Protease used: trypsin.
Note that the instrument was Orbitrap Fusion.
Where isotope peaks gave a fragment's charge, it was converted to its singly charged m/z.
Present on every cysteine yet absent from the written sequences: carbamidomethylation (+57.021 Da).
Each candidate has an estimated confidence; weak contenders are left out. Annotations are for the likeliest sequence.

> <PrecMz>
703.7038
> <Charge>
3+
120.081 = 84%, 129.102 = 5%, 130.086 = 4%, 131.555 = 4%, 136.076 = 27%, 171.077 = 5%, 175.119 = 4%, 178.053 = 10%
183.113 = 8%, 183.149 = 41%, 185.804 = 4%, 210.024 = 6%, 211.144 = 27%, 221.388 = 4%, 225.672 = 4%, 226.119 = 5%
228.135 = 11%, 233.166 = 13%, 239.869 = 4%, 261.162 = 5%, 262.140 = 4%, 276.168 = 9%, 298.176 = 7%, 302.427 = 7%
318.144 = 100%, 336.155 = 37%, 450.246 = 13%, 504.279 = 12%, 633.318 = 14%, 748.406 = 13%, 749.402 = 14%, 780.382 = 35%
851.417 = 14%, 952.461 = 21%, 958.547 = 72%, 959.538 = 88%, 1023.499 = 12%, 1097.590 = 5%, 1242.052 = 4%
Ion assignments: 120.081 [immonium F] | 136.076 [immonium Y] | 175.119 [y1] | 183.149 [a2] | 211.144 [b2] | 276.168 [y2] | 318.144 [int(YAT-H2O)] | 336.155 [int(YAT)] | 504.279 [y4] | 633.318 [y5] | 780.382 [y6] | 851.417 [y7] | 952.461 [y8] | 1023.499 [y9]
Ranked matches:
* IPQDLKDLYATAFEVETR | 99%
Mods: none; Chemical formula: C95H149N23O31; Precursor error: +5.0 ppm; Share of listed intensity explained: 58%; Cleavages seen: 9 of 17; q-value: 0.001; Residues whose order the peaks leave open: I1-P2, Q3-Y9, V15-E16